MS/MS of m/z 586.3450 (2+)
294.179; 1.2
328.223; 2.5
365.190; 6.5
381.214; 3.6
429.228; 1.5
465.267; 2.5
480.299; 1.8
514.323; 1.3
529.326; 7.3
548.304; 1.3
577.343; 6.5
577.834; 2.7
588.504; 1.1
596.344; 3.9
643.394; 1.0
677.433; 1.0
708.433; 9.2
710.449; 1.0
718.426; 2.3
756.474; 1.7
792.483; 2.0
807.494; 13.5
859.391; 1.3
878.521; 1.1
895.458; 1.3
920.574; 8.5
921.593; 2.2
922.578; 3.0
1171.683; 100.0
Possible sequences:
* GGHLVLK[+86.0368]SFK (confidence 90%)
PTMs: hydroxyisobutyrylation on K7 | Mass error: -0.6 ppm | Explained intensity: 84% | Precursor neutral mass: 1170.675 Da
Fragment matches: 294.18 -> y2, 365.19 -> b4, 381.21 -> y3, 514.32 -> int VLK[+86.0368]S, 529.33 -> y8++, 577.34 -> b6, 577.83 -> prec-NH3++, 708.43 -> y5, 807.49 -> y6, 878.52 -> b8, 920.57 -> y7, 1171.68 -> prec

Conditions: organism=Mus musculus. Conditions of this sample: material: kidney. The protease here was trypsin. Acquisition was done on timsTOF Pro. Charge deconvolution was applied to those fragments whose charge was readable.